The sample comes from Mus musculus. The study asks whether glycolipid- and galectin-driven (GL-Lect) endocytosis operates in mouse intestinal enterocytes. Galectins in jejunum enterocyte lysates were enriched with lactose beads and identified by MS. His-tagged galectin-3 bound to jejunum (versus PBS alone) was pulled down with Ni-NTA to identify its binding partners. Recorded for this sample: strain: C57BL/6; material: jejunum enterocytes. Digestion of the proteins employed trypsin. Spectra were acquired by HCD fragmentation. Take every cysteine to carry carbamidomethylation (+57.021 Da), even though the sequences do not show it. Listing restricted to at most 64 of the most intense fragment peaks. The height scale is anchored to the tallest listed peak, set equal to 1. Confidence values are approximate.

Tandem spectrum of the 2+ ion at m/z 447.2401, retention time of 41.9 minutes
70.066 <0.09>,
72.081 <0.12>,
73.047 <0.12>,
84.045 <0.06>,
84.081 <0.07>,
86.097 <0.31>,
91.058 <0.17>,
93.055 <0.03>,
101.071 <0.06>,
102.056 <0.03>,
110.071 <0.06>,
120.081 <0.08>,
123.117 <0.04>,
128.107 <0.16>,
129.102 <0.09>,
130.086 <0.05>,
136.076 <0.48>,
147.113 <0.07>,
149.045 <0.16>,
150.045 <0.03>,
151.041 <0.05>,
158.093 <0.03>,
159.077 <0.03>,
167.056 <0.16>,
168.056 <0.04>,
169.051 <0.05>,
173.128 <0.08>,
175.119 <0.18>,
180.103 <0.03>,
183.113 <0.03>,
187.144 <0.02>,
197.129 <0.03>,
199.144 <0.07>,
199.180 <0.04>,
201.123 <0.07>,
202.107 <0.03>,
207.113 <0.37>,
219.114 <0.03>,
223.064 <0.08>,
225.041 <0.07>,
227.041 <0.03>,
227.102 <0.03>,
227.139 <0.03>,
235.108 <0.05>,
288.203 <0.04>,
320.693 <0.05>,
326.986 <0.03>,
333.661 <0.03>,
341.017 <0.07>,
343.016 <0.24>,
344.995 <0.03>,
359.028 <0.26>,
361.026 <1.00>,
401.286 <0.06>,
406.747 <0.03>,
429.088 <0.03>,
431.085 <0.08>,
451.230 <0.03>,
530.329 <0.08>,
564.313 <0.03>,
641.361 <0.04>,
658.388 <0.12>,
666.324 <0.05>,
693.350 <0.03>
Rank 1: VTFEELR (toss-up, 55%)
What each peak is:
Imm-V 72.081
Imm-E-H2O 84.045
Imm-L/I 86.097
Imm-E 102.056
Imm-F 120.081
y1-NH3 158.093
a2 173.128
y1 175.119
b2-H2O 183.113
b2 201.123
y2 288.203
y5 693.350